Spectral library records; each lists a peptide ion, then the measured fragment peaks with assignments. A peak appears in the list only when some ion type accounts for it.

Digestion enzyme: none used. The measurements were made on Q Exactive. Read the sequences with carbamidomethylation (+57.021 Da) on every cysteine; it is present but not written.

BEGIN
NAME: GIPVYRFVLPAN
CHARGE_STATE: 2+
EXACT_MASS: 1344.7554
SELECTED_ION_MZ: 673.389
                M/Z  Relative intensity          annotation
            141.102                  28      internal-PA-CO
            143.118                  22                  a2
            169.097                  56         internal-PA
            169.134                  19      internal-PV-CO
            197.129                  11         internal-PV
            204.098                  22                  y2
            211.144                   3         internal-IP
            284.124                  22              y3-NH3
            301.151                 100                  y3
            414.235                  15                  y4
            516.292                  10       internal-PVYR
            663.361                   4      internal-PVYRF
            686.399                   3                  b6
            762.430                  35     internal-PVYRFV
            833.467                   4                  b7
            904.544                  15                  a8
            932.536                  23                  b8
            962.515                   7              y8-NH3
            979.534                  20                  y8
           1017.624                  37                  a9
           1045.620                  66                  b9
           1078.607                   8                  y9
           1158.631                  10             y10-NH3
           1175.661                  32                 y10
END
Conf.: very strong, 99%

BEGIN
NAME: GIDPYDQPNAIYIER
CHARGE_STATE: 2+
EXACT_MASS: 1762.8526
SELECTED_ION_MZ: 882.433
                M/Z  Relative intensity          annotation
            143.118                  10                  a2
            171.113                   5                  b2
            175.119                   9                  y1
            185.092                   4      internal-DP-CO
            213.087                   5         internal-DP
            233.129                  19      internal-PY-CO
            261.124                  11         internal-PY
            279.098                   3         internal-YD
            283.140                   5        internal-PNA
            286.140                   5                  b3
            304.162                   8                  y2
            376.151                  25        internal-DPY
            383.193                   3                  b4
            396.225                   2       internal-PNAI
            407.156                   3        internal-YDQ
            417.246                   7                  y3
            491.178                  10       internal-DPYD
            504.209                  12       internal-PYDQ
            543.291                   2           y9-H2O^2+
            580.309                  19                  y4
            693.394                   6                  y5
            739.869                  10              y12^2+
            764.431                   4                  y6
            789.342                   5                  b7
            878.476                   7                  y7
            958.500                   3              y8-NH3
            975.527                 100                  y8
           1085.576                   3              y9-H2O
           1086.561                  14              y9-NH3
           1103.585                  26                  y9
           1201.588                   3             y10-NH3
           1218.614                  26                 y10
           1381.678                   9                 y11
           1478.729                   9                 y12
END
Conf.: very strong, 99%

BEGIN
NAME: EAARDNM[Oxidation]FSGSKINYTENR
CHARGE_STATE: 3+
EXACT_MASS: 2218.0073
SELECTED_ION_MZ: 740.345
                M/Z  Relative intensity          annotation
            175.119                   6                  y1
            198.124                   5     internal-SK-H2O
            216.134                   6         internal-SK
            289.162                  23                  y2
            360.186                   6       internal-SGSK
            519.254                  22                  y4
            543.253                   7                  b5
            682.320                  40                  y5
            719.011                  31  precursor-CH4SO^3+
            734.671                  26    precursor-NH3^3+
            796.358                 100                  y6
            804.329                  18                  b7
            909.443                  87                  y7
           1031.450                  20           b10-CH4SO
           1118.492                  11           b11-CH4SO
           1181.600                  10                 y10
           1182.481                  30                 b11
           1268.623                   9                 y11
END
Conf.: very strong, 99%